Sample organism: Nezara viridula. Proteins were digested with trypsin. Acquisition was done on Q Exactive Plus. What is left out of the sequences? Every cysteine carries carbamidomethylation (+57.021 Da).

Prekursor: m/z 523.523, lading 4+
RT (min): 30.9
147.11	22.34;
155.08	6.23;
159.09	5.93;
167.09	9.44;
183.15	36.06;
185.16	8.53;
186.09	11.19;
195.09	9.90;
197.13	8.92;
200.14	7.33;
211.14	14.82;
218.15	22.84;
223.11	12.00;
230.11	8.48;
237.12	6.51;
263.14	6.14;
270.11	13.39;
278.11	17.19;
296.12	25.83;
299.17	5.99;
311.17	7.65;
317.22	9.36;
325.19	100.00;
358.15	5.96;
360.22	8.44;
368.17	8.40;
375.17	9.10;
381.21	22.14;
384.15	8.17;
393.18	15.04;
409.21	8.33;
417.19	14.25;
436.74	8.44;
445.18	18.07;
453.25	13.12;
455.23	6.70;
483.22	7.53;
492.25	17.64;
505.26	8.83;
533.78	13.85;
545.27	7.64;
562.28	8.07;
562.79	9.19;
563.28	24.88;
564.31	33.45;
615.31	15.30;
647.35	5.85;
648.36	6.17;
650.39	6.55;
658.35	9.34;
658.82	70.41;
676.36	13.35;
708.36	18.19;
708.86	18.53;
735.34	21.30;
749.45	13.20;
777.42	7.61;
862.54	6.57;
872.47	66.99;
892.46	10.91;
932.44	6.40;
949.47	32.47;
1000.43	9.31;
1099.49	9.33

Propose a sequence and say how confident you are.
YTQVALVSYGHPQCGIVAK
Estimated probability: 99%

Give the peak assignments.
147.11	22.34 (y1);
155.08	6.23 (?);
159.09	5.93 (?);
167.09	9.44 (?);
183.15	36.06 (?);
185.16	8.53 (?);
186.09	11.19 (?);
195.09	9.90 (?);
197.13	8.92 (?);
200.14	7.33 (y2-18);
211.14	14.82 (?);
218.15	22.84 (y2);
223.11	12.00 (?);
230.11	8.48 (?);
237.12	6.51 (a2);
263.14	6.14 (?);
270.11	13.39 (?);
278.11	17.19 (?);
296.12	25.83 (?);
299.17	5.99 (QVA internal);
311.17	7.65 (?);
317.22	9.36 (y3);
325.19	100.00 (?);
358.15	5.96 (YGH internal);
360.22	8.44 (?);
368.17	8.40 (?);
375.17	9.10 (b3-18);
381.21	22.14 (?);
384.15	8.17 (?);
393.18	15.04 (b3);
409.21	8.33 (?);
417.19	14.25 (?);
436.74	8.44 (y8^2+);
445.18	18.07 (SYGH internal);
453.25	13.12 (?);
455.23	6.70 (?);
483.22	7.53 (?);
492.25	17.64 (b4);
505.26	8.83 (y9^2+);
533.78	13.85 (y10^2+);
545.27	7.64 (b5-18);
562.28	8.07 (?);
562.79	9.19 (?);
563.28	24.88 (b5);
564.31	33.45 (?);
615.31	15.30 (y11^2+);
647.35	5.85 (y6);
648.36	6.17 (?);
650.39	6.55 (?);
658.35	9.34 (b6-18);
658.82	70.41 (?);
676.36	13.35 (b6);
708.36	18.19 (y13^2+);
708.86	18.53 (y13^2+ iso1);
735.34	21.30 (?);
749.45	13.20 (?);
777.42	7.61 (?);
862.54	6.57 (?);
872.47	66.99 (y8);
892.46	10.91 (?);
932.44	6.40 (?);
949.47	32.47 (?);
1000.43	9.31 (?);
1099.49	9.33 (?)

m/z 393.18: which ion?
Peak m/z 393.18 -> b3: the first 3 residues (YTQ), charge 1+.

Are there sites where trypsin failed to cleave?
No.

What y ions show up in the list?
y1, y2, y3, y6, y8, y9, y10, y11 and y13.

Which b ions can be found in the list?
b3, b4, b5 and b6.